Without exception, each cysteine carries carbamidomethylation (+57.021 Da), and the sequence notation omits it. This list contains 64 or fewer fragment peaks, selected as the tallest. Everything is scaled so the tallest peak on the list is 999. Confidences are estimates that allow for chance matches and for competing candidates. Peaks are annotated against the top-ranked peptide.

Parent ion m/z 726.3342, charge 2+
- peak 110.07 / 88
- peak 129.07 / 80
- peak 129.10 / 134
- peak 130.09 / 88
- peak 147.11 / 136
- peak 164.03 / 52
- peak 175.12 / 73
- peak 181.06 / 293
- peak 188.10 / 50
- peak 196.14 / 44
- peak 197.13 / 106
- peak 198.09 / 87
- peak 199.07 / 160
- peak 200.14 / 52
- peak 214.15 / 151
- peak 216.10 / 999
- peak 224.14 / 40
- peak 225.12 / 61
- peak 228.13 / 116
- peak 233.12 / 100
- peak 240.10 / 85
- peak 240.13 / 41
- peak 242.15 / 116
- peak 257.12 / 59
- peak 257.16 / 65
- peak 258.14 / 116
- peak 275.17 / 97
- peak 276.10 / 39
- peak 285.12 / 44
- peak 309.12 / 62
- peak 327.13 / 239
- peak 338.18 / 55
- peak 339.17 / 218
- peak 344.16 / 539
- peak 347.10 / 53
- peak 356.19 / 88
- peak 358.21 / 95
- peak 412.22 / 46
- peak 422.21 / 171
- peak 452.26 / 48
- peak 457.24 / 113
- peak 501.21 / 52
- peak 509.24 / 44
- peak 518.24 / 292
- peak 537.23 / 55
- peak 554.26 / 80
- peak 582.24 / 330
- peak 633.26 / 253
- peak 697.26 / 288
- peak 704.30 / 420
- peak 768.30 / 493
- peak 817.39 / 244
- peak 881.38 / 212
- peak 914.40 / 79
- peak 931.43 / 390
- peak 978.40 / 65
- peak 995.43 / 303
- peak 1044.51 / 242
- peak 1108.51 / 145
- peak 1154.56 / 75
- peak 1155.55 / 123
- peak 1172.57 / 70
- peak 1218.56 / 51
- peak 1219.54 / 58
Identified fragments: y1 +K 147.11 | y2 +Q 275.17 | y3 +M[Oxidation] 422.21 | y4 +C 582.24 | y5 +D 697.26 | y6 +A 768.30 | y7 +L 881.38 | y8 +N 995.43 | y9 +L 1108.51 | b2 +SQ 216.10 | b3 +Q 344.16 | b4 +L 457.24 | y1-H2O 129.10 | y1-NH3 130.09 | y2-H2O 257.16 | y2-NH3 258.14 | y3-CH4SO 358.21 | y4-CH4SO 518.24 | y5-CH4SO 633.26 | y6-CH4SO 704.30 | y7-CH4SO 817.39 | y8-CH4SO 931.43 | y8-NH3 978.40 | y9-CH4SO 1044.51 | y10-CH4SO 1172.57 | y10-H2O 1218.56 | y10-NH3 1219.54 | b2-H2O 198.09 | b2-NH3 199.07 | b3-NH3 327.13 | b5-NH3 554.26 | a2 188.10 | LN-CO internal 200.14 | QL-CO internal 214.15 | LN internal 228.13 | QL internal 242.15 | QQ internal 257.12 | M[Oxidation]Q internal 276.10 | ADC internal 347.10 | QLN internal 356.19
Candidate: SQQLNLADCM[Oxidation]QK
ID confidence: almost certain, 99%
Next best: none in contention
Monoisotopic mass: 1450.6544 Da | Error: -0.4 ppm | Backbone bonds with an ion: 10 of 11 | Precursor neutral mass: 1450.654 Da | Residues whose order the peaks leave open: S1-Q2

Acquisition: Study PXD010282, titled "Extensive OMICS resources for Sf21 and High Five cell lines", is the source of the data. Species listed for the study: Spodoptera frugiperda and Trichoplusia ni. Sample conditions: strain: Sf21; material: cells; extract: tryptic peptides, high pH reversed-phase prefractionated; method: MaxQuant Andromeda peak list, HCD FTMS. The protease here was trypsin. Processing: isotope clusters collapsed and converted to charge 1; other peaks left as measured.